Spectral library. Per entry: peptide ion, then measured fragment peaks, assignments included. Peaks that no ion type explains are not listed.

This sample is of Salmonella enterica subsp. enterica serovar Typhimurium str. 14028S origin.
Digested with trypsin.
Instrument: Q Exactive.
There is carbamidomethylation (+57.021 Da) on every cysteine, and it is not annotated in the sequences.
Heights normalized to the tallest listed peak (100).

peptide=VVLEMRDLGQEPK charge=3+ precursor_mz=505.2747
- (129.102;7) y1-H2O
- (147.113;3) y1
- (171.149;29) a2
- (199.144;9) b2
- (226.155;5) y2-H2O
- (244.166;26) y2
- (355.200;3) y3-H2O
- (1073.546;16) y9
- (1202.582;17) y10
- (1315.668;100) y11
Est. probability: 99%

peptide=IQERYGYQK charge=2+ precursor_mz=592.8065
- (84.045;2) immonium E-H2O
- (84.081;4) immonium K-NH3
- (86.097;13) immonium L/I
- (101.071;3) immonium Q
- (129.103;7) y1-H2O
- (130.086;4) y1-NH3
- (136.076;2) immonium Y
- (147.113;7) y1
- (225.123;1) b2-NH3
- (242.150;3) b2
- (257.162;2) y2-H2O
- (258.145;5) y2-NH3
- (527.753;3) y8-NH3 2+
- (747.381;3) b6
- (814.427;2) y6
- (882.448;10) a7
- (910.442;20) b7
- (943.464;11) y7
- (1010.510;4) a8
- (1038.503;18) b8
- (1054.504;5) y8-NH3
- (1071.525;16) y8
- (1184.606;100) precursor
Est. probability: 99%

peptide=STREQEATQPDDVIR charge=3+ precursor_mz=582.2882
- (357.693;13) y6 2+
- (387.274;6) y3
- (412.721;8) y7-H2O 2+
- (452.212;9) b8 2+
- (502.301;15) y4
- (507.231;7) b9-H2O 2+
- (617.327;9) y5
- (714.380;100) y6
- (731.333;19) b6
- (802.376;18) b7
- (885.412;11) b8-H2O
- (903.422;10) b8
- (943.497;8) y8
Est. probability: 99%